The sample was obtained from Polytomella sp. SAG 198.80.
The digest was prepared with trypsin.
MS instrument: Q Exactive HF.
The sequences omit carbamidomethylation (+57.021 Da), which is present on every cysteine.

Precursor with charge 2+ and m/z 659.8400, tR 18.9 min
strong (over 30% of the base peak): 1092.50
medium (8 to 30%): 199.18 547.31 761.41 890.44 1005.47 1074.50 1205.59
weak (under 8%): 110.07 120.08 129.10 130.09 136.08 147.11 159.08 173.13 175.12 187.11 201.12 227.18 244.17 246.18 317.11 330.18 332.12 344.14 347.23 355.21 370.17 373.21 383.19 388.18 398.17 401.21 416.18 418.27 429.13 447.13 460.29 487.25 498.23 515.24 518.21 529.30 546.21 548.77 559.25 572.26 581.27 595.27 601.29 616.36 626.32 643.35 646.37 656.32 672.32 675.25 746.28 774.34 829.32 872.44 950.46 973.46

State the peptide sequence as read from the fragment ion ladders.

Neutral precursor mass: 1317.665 Da, from m/z 659.8400 at charge 2+.

y series, read from the C-terminus, starting from water plus a proton (19.018):
y1 147.11: +128.09 = K
y2 246.18: +99.07 = V
y3 347.23: +101.05 = T
y4 418.27: +71.04 = A
y5 547.31: +129.04 = E
y6 646.37: +99.06 = V
y7 761.41: +115.04 = D
y8 890.44: +129.03 = E
y9 1005.47: +115.03 = D
y10 1092.50: +87.03 = S
y11 1205.59: +113.09 = L/I
MH+ minus the last y ion: 113.08 = L/I

ILSDEDVEATVK is the matched peptide, and its calculated mass is 1317.666 Da. Caveat: nothing in these steps tells L from I.

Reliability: 99%
Peak labels: 1092.50 -> y10 | 1005.47 -> y9 | 1205.59 -> y11 | 199.18 -> a2 | 547.31 -> y5 | 890.44 -> y8 | 761.41 -> y7 | 1074.50 -> y10-H2O | 418.27 -> y4 | 646.37 -> y6 | 872.44 -> y8-H2O | 447.13 -> int SDED | 227.18 -> b2 | 529.30 -> y5-H2O | 129.10 -> y1-H2O | 347.23 -> y3 | 147.11 -> y1 | 246.18 -> y2 | 201.12 -> int LS | 344.14 -> int EDV | 173.13 -> int LS-CO | 130.09 -> y1-NH3